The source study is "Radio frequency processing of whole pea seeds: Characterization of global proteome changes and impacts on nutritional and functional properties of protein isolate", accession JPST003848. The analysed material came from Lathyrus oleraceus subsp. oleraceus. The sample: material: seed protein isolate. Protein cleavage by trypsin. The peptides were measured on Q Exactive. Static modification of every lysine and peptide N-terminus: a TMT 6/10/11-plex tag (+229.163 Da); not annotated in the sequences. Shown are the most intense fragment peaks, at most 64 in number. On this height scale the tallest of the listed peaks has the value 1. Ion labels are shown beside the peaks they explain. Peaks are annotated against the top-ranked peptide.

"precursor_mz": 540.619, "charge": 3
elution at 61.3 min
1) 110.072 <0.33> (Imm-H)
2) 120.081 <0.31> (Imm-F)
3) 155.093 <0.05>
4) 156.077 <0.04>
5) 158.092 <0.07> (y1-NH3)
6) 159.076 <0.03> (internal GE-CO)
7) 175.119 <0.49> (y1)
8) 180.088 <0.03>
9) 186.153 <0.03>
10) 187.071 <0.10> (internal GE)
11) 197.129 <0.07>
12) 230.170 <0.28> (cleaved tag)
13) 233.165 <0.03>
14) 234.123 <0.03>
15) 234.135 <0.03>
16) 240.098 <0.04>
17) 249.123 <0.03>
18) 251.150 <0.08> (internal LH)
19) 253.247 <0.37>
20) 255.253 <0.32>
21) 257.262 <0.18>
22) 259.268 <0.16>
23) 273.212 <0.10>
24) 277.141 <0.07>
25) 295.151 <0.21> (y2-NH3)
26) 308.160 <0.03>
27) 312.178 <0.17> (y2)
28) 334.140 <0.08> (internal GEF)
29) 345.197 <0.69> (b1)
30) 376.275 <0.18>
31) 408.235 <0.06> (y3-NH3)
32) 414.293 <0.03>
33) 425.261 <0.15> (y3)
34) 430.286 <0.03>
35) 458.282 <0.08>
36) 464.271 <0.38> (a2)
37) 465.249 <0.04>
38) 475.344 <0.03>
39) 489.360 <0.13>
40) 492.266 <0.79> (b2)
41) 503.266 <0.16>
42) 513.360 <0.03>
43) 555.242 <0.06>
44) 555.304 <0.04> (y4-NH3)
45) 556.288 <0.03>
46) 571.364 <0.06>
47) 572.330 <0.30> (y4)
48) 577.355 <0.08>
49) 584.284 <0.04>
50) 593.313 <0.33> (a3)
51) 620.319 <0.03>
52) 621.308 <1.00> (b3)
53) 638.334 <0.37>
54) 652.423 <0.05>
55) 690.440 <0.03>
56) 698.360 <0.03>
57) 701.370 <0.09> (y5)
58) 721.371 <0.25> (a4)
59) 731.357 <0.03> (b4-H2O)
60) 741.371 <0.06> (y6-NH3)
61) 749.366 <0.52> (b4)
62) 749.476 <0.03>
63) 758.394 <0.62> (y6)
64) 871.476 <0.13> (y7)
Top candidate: DFEQIGEFLHR 99%
Intensity explained: 71%
Cleavages seen: 10 of 10
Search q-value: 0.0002
Stretches of unproven order: none